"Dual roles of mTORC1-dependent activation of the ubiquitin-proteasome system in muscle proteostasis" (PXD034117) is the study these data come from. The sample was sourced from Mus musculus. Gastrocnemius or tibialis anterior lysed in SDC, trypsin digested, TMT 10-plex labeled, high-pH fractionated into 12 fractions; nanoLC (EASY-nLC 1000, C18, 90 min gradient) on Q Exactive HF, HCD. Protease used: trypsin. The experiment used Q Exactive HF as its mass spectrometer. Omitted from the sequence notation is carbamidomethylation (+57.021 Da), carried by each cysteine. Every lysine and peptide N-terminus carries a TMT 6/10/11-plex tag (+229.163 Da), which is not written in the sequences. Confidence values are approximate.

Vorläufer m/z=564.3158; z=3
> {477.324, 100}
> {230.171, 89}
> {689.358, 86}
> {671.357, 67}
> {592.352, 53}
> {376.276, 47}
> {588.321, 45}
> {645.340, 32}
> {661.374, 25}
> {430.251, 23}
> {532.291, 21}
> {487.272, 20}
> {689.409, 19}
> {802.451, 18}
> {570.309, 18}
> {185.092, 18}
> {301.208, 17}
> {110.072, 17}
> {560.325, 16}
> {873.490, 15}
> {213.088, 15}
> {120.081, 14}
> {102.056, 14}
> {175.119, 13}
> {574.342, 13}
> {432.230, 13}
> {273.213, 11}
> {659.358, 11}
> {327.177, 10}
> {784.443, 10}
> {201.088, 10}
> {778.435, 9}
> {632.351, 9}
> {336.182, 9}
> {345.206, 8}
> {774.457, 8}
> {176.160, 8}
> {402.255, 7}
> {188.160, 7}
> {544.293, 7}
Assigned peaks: 102.056 E immonium; 185.092 PD-CO internal; 201.088 AE internal; 213.088 PD internal; 230.171 cleaved tag; 273.213 a1; 301.208 b1; 345.206 y4^2+; 376.276 y1; 402.255 a2; 430.251 b2; 477.324 y2; 487.272 b3; 560.325 a4; 570.309 b4-H2O; 574.342 y3-H2O; 588.321 b4; 592.352 y3; 671.357 b5-H2O; 689.409 y4; 774.457 a6; 784.443 b6-H2O; 802.451 b6; 873.490 b7
Likeliest peptide: AEGTTIAEPDTK [confident]
Monoisotopic mass: 1689.9191 Da
Share of listed intensity explained: 69%
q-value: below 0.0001
Protein: CapZ-interacting protein (Rcsd1, Q3UZA1)
Location: 357-368
Organism: Mus musculus
Precursor neutral mass: 1689.926 Da